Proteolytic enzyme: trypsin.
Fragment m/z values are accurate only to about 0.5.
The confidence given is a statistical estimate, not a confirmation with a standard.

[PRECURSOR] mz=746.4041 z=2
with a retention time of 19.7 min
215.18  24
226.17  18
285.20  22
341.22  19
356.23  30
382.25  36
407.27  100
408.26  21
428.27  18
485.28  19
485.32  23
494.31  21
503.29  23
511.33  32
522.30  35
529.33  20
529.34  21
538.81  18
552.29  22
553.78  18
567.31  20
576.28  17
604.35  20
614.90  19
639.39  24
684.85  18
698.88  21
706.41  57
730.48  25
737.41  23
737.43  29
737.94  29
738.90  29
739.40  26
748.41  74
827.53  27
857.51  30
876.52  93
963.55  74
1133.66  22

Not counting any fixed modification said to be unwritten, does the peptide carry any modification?
None.

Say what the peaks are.
215.18 is b2, 341.22 is b4-H2O, 407.27 is y3, 408.26 is y3 isotope, 511.33 is b6-H2O, 522.30 is y4, 529.34 is b6, 538.81 is y10(2+), 567.31 is y11(2+), 639.39 is y13(2+), 706.41 is y6, 737.43 is parent-H2O(2+), 857.51 is b10, 876.52 is y8, 963.55 is y9, 1133.66 is y11

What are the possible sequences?
TLGSGLSGIALDPYK (0.99)

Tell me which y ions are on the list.
y3, y4, y6, y8, y9, y10, y11 and y13.